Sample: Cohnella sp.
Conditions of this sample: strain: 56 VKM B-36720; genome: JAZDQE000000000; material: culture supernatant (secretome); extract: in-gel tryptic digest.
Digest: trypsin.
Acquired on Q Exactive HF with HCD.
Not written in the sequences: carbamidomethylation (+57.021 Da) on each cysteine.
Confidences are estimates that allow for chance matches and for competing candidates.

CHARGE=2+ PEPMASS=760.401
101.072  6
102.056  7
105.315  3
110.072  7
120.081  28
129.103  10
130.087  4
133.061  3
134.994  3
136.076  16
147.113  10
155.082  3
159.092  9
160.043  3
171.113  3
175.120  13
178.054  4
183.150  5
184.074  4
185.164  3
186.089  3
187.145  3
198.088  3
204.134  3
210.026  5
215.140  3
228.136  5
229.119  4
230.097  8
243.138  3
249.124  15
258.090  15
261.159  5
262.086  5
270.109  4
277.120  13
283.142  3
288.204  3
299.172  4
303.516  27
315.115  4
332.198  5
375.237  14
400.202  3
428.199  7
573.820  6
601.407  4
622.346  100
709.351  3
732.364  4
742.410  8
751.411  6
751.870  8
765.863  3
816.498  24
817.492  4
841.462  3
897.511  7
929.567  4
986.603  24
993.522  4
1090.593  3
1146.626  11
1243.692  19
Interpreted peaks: 175.120 is y1 +R, 288.204 is y2 +L, 375.237 is y3 +S, 601.407 is y5 +LI, 816.498 is y7 +SQ, 986.603 is y9 +GL, 1146.626 is y10 +C, 573.820 is y10++, 1243.692 is y11 +P, 622.346 is y11++, 277.120 is b2 +FE, 249.124 is a2, 171.113 is GL internal, 230.097 is PC-CO internal, 258.090 is PC internal, 315.115 is PCG internal, 428.199 is PCGL internal, 101.072 is immonium Q, 102.056 is immonium E, 120.081 is immonium F
Call: FEPCGLSQLISLR
Match probability: 0.99
PTMs: only the fixed ones
Calculated monoisotopic mass: 1518.7864 Da
Intensity explained: 58%
Cleavages seen: 8 of 12
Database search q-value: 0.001
Source protein: Glycogen synthase (glgA, A0ABT6TF46)
Position in protein: 376-388
Precursor neutral mass: 1518.787 Da
Order taken from the database: F1-E2, G5-L6, S7-Q8